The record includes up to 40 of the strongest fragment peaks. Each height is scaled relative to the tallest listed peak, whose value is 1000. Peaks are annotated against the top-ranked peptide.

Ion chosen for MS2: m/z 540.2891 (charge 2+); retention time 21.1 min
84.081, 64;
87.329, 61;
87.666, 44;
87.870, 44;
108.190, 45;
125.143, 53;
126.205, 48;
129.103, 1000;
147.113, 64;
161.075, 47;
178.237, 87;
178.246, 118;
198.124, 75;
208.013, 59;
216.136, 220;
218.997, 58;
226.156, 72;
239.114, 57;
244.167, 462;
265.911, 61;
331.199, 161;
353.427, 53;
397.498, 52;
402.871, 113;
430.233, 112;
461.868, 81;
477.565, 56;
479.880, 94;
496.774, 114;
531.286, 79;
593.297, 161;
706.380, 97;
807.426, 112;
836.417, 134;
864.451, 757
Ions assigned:
ion	m/z
y1	147.113
y2	244.167
y4	430.233
y5	593.297
y6	706.380
y7	807.426
y8	864.451
y9++	496.774
b2	216.136
b8	836.417
y1-H2O	129.103
y2-H2O	226.156
b2-H2O	198.124
prec-H2O++	531.286
Imm-K-NH3	84.081
Putative IDs: {"SKGTLYGEPK": "99%"}
Modifications: none
Elemental formula: C48H78N12O16
Error: -2.1 ppm
Explained intensity: 72%
Bond coverage: 8 of 9
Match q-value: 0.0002
Precursor neutral mass: 1078.564 Da
Stretches of unproven order: G7-E8

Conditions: The analysed material came from Prevotella intermedia ATCC 25611 = DSM 20706. Recorded for this sample: strain: ATCC 25611; medium: brain-heart infusion and tryptic soy broth with hemin, vitamin K and cysteine; time: 24 h growth. Enzymatic digestion was performed using trypsin. The peptide ions were fragmented by HCD; the mass spectrometer was Orbitrap Fusion Lumos.